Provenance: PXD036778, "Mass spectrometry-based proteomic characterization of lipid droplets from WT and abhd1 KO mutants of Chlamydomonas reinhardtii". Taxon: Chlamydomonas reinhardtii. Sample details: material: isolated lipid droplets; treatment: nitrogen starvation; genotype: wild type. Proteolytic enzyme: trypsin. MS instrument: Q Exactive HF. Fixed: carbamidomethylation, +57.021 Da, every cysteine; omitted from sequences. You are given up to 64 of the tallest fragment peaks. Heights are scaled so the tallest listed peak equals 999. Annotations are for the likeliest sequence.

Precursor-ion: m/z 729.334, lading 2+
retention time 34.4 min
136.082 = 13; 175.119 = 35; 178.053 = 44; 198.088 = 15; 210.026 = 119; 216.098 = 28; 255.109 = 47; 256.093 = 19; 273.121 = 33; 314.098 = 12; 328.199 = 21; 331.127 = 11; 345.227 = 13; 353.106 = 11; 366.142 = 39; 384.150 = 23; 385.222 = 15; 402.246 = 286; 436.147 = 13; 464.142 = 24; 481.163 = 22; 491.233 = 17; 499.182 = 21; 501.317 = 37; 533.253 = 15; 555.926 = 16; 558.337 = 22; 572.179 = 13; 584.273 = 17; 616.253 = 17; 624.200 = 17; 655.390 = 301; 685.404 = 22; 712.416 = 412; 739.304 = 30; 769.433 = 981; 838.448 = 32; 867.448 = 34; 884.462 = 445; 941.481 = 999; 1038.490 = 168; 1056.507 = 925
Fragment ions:
175.12 → y1
345.23 → y3
402.25 → y4
501.32 → y5
558.34 → y6
655.39 → y7
712.42 → y8
769.43 → y9
385.22 → y9++
884.46 → y10
941.48 → y11
1056.51 → y12
328.20 → y3-NH3
1038.49 → y12-H2O
584.27 → y13-NH3++
256.09 → b3-H2O
384.15 → b4-H2O
499.18 → b5-H2O
198.09 → internal-SQ-H2O
216.10 → internal-SQ
255.11 → internal-GSQ-H2O
273.12 → internal-GSQ
331.13 → internal-SQD
Sequences that fit:
- EGSQDGN[+0.9840]GGPGVGGLR - high, 99%
Modified residues: deamidation on N7 | Formula: C57H92N20O25 | Species: Chlamydomonas reinhardtii | Neutral mass: 1456.653 Da